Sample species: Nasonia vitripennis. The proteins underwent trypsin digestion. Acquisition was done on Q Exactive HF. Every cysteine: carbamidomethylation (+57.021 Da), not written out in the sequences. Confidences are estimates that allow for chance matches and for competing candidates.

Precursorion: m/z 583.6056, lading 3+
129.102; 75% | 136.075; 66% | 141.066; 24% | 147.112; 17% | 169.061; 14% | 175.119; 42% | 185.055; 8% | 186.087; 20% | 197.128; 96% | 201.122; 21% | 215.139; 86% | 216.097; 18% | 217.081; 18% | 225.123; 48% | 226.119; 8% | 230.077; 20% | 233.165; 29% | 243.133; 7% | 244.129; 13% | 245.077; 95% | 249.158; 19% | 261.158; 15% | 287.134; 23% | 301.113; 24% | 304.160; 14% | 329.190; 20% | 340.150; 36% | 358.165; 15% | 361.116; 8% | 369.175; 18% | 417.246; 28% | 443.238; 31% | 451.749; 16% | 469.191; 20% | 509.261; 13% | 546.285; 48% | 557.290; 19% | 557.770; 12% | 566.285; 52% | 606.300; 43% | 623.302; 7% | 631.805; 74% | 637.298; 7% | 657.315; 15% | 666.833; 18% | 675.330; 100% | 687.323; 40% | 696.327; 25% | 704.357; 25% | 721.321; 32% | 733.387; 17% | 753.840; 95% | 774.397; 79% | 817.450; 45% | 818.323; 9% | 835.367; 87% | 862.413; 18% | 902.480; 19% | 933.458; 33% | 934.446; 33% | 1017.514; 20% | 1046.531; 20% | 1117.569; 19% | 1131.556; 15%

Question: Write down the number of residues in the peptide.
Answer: Length: 14 residues.

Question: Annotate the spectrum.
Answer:
175.119 → y1
304.160 → y2
417.246 → y3
546.285 → y4
675.330 → y5
774.397 → y6
902.480 → y7
451.749 → y7 2+
1017.514 → y8
509.261 → y8 2+
1131.556 → y9
566.285 → y9 2+
631.805 → y10 2+
696.327 → y11 2+
753.840 → y12 2+
243.133 → b2
358.165 → b3
287.134 → y2-NH3
657.315 → y5-H2O
443.238 → y7-NH3 2+
557.770 → y9-NH3 2+
687.323 → y11-H2O 2+
225.123 → b2-H2O
340.150 → b3-H2O
469.191 → b4-H2O
215.139 → a2
217.081 → int DE-CO
230.077 → int ND
244.129 → int DK
245.077 → int DE
361.116 → int MND

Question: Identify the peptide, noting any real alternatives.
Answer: ELDEMNDKVEELER, near certain, 99%
Probable co-eluting peptide: ANDLSQALAEEEEKAK (3+), giving y1 147.112, b2 186.087, b3 301.113, y7 862.413, y9 1046.531, y10 1117.569